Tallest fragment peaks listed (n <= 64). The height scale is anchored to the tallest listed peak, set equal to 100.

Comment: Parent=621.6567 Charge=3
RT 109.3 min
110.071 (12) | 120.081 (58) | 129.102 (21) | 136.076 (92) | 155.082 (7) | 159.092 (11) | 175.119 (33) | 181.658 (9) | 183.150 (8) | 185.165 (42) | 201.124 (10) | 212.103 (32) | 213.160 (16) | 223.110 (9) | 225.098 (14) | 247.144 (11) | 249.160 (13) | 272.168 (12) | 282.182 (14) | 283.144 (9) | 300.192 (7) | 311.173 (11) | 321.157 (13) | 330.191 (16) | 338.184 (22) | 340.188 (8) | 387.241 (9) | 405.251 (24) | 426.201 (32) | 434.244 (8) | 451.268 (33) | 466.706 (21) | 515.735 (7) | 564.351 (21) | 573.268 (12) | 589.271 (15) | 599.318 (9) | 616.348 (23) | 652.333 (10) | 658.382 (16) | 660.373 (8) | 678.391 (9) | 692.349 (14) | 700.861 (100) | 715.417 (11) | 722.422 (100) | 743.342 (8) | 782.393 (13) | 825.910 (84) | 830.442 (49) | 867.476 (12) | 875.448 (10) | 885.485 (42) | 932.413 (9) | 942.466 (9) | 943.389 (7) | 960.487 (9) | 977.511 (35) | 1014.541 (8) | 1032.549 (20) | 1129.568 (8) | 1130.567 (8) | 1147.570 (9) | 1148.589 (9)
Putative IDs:
#1 IVSYPGSSLWDMVRPR, probability 99%
Chemical formula: C84H131N23O23S | Monoisotopic mass: 1861.9509 Da | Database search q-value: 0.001 | Protein: Possible protease IV SppA (Endopeptidase IV) (Signal peptide peptidase) (sppA, P95072) | Location: 562-577 | Organism: Mycobacterium tuberculosis | Precursor neutral mass: 1861.948 Da
Assigned peaks: y1 (175.119), y5 (658.382), y11++ (652.333), y12++ (700.861), y13++ (782.393), y14++ (825.910), y15++ (875.448), b2 (213.160), b3 (300.192), y7-NH3 (942.466), y12-NH3++ (692.349), b3-H2O (282.182), b6-H2O (599.318), a2 (185.165), imm. Y (136.076), imm. W (159.092)

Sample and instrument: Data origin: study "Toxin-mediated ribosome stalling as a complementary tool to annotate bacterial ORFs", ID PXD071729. Material from Mycobacterium tuberculosis H37Rv was analysed. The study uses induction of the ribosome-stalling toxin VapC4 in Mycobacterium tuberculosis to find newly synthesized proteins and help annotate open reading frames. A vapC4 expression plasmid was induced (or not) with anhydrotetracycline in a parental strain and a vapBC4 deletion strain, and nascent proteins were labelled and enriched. Proteins were subjected to digestion with trypsin. The instrument used was Orbitrap Eclipse.